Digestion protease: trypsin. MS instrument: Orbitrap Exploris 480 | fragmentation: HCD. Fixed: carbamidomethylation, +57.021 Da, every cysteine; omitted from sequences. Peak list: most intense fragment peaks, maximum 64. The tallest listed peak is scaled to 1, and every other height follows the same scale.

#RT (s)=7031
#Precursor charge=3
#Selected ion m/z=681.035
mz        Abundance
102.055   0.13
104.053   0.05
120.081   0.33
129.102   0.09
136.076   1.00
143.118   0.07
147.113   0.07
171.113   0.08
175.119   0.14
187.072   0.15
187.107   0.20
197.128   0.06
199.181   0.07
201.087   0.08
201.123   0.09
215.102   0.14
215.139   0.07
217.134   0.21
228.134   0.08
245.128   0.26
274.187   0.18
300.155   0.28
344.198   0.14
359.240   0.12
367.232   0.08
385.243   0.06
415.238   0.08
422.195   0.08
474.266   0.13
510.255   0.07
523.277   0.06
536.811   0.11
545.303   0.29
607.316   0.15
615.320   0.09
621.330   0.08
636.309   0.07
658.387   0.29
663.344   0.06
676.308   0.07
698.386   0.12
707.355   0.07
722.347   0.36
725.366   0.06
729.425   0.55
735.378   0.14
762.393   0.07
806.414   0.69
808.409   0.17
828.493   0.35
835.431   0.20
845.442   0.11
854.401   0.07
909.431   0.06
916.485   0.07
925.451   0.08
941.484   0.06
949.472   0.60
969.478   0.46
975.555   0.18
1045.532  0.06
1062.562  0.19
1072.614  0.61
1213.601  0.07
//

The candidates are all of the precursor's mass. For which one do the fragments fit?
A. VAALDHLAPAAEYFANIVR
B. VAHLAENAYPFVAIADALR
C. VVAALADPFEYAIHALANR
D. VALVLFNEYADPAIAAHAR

The answer is B. Matched ions (b and y): 5 for A, 16 for B, 1 for C and 2 for D.

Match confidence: very likely, 85%
Next best: VAHLAQDAYPFVAIADALR - long shot, 15%
Assignments for the first candidate: 175.119 -> y1, 359.240 -> y3, 474.266 -> y4, 545.303 -> y5, 658.387 -> y6, 729.425 -> y7, 828.493 -> y8, 975.555 -> y9, 1072.614 -> y10, 536.811 -> y10^2, 171.113 -> b2, 621.330 -> b6, 735.378 -> b7, 806.414 -> b8, 969.478 -> b9, 1213.601 -> b11, 143.118 -> a2, 941.484 -> a9, 187.072 -> int. AD, 201.087 -> int. AE, 217.134 -> int. PF-CO, 245.128 -> int. PF, 300.155 -> int. IAD, 344.198 -> int. PFV, 102.055 -> imm E, 120.081 -> imm F, 136.076 -> imm Y